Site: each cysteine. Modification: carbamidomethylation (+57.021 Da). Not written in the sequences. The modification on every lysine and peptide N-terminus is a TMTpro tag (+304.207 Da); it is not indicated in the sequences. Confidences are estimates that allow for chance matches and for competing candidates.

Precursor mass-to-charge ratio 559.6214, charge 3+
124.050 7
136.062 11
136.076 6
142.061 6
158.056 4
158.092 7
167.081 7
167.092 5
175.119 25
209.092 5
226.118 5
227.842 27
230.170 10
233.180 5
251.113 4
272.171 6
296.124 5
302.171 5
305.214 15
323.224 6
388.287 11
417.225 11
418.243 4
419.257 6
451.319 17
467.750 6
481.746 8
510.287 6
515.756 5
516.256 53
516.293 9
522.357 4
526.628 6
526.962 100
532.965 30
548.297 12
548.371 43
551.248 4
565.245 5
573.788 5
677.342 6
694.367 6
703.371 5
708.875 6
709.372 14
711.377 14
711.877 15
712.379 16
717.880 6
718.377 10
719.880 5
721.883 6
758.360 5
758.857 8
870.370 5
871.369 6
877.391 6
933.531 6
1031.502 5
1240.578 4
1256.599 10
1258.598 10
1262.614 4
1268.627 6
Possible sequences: {"NEERES[+79.9663]PK": 0.99}
Formula: C55[13C]14H116N15[15N]4O26P; Theoretical neutral mass: 1675.8428 Da; Precursor mass error: -0.2 ppm; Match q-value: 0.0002; Protein match: Pleckstrin homology domain-containing family H member 1 (PLEKHH1, Q9ULM0); Species: Homo sapiens; Order taken from the database: none
Interpreted peaks: intact tag = 305.214; b4++ = 417.225; b1 = 419.257; y1 = 451.319; b5++ = 481.746; b6-H3PO4++ = 516.256; y6-H3PO4++ = 516.293; precursor-H3PO4+++ = 526.962; b2 = 548.297; y2 = 548.371; b6++ = 565.245; b3 = 677.342; b6-H3PO4 = 1031.502; y7-H2O = 1240.578; y7 = 1258.598

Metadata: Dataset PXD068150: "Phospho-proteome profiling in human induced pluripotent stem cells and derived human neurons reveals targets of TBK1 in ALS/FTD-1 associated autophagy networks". The material is from Homo sapiens. Experimental condition: method: TMTpro 18-plex, Orbitrap HCD MS2. Protease used: trypsin. The method of fragmentation was HCD.